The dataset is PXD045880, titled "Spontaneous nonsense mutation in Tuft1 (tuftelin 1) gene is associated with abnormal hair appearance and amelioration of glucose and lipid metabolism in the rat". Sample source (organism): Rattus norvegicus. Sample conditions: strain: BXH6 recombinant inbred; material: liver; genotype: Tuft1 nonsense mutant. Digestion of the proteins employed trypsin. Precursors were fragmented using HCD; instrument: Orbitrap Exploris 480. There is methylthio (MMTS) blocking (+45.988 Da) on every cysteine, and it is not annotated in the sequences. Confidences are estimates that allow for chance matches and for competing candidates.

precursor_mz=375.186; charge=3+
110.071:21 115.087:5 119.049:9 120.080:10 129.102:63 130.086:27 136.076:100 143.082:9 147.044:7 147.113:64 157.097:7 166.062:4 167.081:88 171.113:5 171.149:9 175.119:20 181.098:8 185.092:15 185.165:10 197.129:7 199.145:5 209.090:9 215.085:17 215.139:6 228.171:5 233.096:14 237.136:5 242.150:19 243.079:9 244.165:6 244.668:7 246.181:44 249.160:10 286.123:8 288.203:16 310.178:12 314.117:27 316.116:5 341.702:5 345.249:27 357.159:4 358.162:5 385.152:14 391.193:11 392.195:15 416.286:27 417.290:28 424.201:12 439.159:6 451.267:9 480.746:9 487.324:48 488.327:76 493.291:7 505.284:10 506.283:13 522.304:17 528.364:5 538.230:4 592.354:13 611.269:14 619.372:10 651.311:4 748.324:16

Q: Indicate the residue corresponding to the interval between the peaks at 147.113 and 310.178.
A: The distance between the peaks is 163.065, which fits the residue mass of tyrosine (Y), 163.063.

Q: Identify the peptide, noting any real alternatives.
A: {"YLVHGDEYK": 0.99}

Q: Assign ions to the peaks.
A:
- 110.07: H immonium
- 129.10: y1-H2O+
- 130.09: y1-NH3+
- 136.08: Y immonium
- 147.11: y1+
- 249.16: a2+
- 310.18: y2+
- 424.20: y7++
- 439.16: HGDE internal
- 480.75: y8++
- 611.27: y5+
- 748.32: y6+